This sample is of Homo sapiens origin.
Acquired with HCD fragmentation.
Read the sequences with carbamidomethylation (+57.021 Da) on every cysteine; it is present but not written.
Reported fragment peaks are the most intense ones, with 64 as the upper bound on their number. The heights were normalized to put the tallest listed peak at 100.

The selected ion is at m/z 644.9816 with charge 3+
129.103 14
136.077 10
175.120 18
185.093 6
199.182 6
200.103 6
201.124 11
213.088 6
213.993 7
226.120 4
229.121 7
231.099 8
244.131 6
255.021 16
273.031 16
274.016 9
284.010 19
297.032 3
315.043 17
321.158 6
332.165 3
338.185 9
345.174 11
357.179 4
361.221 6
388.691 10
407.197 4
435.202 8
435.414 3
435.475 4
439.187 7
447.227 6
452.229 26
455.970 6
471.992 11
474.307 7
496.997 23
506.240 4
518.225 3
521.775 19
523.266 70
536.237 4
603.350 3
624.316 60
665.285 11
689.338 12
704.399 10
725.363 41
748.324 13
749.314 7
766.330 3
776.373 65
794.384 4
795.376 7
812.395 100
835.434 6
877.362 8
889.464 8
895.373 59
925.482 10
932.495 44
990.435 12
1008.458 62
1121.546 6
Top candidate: KDYEETELISTTANYR
Confidence: very high, 99%
Calculated monoisotopic mass: 1931.9113 Da | Precursor error: +6.1 ppm | Backbone bonds with an ion: 14 of 15 | Source protein: Protein Red (IK, Q13123) | Position in protein: 112-127
What each peak is: y1 +R at 175.120 | y2 +Y at 338.185 | y3 +N at 452.229 | y4 +A at 523.266 | y5 +T at 624.316 | y6 +T at 725.363 | y7 +S at 812.395 | y8 +I at 925.482 | b2 +KD at 244.131 | b3 +Y at 407.197 | b4 +E at 536.237 | b5 +E at 665.285 | b6 +T at 766.330 | b7 +E at 895.373 | b8 +L at 1008.458 | b9 +I at 1121.546 | y2-NH3 at 321.158 | y3-NH3 at 435.202 | y4-NH3 at 506.240 | y7-H2O at 794.384 | y7-NH3 at 795.376 | b2-H2O at 226.120 | b4-H2O at 518.225 | b6-H2O at 748.324 | b7-H2O at 877.362 | b7-H2O++ at 439.187 | internal IS at 201.124 | internal ET-H2O at 213.088 | internal ET at 231.099 | imm(Y) at 136.077